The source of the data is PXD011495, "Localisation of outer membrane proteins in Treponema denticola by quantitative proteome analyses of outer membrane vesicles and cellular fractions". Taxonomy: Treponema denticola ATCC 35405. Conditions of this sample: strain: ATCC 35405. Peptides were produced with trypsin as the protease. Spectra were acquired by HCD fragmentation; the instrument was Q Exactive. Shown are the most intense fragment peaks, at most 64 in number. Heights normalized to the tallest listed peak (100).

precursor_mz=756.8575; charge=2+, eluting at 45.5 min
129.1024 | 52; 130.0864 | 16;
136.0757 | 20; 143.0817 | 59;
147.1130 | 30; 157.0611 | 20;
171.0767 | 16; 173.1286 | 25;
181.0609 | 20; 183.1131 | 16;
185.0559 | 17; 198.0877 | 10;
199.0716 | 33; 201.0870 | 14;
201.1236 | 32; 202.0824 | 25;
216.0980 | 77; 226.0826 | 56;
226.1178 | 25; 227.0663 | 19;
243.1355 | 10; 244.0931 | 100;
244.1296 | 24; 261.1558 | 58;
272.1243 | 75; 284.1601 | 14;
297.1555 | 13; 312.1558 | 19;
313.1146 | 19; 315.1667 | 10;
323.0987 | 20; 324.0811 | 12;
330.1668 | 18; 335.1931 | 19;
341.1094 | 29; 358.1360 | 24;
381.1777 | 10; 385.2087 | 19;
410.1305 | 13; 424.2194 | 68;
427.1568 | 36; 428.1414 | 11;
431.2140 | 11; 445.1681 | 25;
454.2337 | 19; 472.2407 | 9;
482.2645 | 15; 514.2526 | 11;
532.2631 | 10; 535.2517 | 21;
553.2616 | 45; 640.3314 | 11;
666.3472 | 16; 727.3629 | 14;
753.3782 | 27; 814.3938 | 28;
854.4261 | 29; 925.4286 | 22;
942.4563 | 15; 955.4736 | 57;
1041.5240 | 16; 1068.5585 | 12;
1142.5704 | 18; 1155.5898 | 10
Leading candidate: NENSITTSIEYNK
Confidence in the match: highly likely, 90%
Modifications: none | Precursor mass error: -6.6 ppm | Protein: Urocanate hydratase (hutU, Q73JG9) | Precursor neutral mass: 1511.700 Da
Marked peaks: 129.1024 is y1-18, 130.0864 is y1-17, 136.0757 is immonium Y, 147.1130 is y1, 173.1286 is int(SI-28), 183.1131 is int(SI-18), 201.1236 is int(SI), 202.0824 is int(NS), 216.0980 is a2, 226.0826 is b2-18, 227.0663 is b2-17, 243.1355 is int(IE), 244.0931 is b2, 244.1296 is y2-17, 261.1558 is y2, 297.1555 is int(NSI-18), 312.1558 is int(SIE-18), 315.1667 is int(NSI), 330.1668 is int(SIE), 341.1094 is b3-17, 358.1360 is b3, 424.2194 is y3, 427.1568 is b4-18, 428.1414 is b4-17, 431.2140 is int(TSIE), 445.1681 is b4, 535.2517 is y4-18, 553.2616 is y4, 666.3472 is y5, 753.3782 is y6, 854.4261 is y7, 942.4563 is b9-18, 955.4736 is y8, 1068.5585 is y9, 1155.5898 is y10